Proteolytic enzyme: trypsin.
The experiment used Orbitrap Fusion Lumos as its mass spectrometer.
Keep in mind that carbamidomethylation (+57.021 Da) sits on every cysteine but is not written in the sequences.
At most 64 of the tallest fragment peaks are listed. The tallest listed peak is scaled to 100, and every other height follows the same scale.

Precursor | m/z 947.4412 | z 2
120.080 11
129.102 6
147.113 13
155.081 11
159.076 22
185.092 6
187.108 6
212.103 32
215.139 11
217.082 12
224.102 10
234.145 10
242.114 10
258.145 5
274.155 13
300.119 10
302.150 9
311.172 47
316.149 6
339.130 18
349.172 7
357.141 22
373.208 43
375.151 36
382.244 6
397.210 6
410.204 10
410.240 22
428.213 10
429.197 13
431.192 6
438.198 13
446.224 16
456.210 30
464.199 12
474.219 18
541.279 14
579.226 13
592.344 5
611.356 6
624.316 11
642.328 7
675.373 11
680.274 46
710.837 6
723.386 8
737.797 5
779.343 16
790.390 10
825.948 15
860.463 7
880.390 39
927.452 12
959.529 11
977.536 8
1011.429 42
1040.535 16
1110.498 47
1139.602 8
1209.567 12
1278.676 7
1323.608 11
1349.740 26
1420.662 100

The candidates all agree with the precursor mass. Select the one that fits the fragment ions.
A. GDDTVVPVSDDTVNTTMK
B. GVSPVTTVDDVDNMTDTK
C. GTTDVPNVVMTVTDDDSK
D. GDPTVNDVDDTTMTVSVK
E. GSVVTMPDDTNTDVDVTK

Choice C (GTTDVPNVVMTVTDDDSK). In terms of matched b and y ions, the counts are 1 for A, 1 for B, 17 for C, 1 for D and 1 for E.

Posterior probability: 0.99
Annotation:
| m/z | ion |
|---|---|
| 129.10 | y1-H2O |
| 147.11 | y1 |
| 159.08 | b2 |
| 212.10 | PN internal |
| 217.08 | TD internal |
| 234.15 | y2 |
| 242.11 | b3-H2O |
| 311.17 | VPN internal |
| 316.15 | TDV internal |
| 349.17 | y3 |
| 357.14 | b4-H2O |
| 375.15 | b4 |
| 410.24 | VPNV internal |
| 446.22 | a5 |
| 456.21 | b5-H2O |
| 464.20 | y4 |
| 474.22 | b5 |
| 541.28 | PNVVM internal |
| 579.23 | y5 |
| 642.33 | PNVVMT internal |
| 680.27 | y6 |
| 710.84 | y13 2+ |
| 779.34 | y7 |
| 880.39 | y8 |
| 1011.43 | y9 |
| 1110.50 | y10 |
| 1209.57 | y11 |
| 1323.61 | y12 |
| 1420.66 | y13 |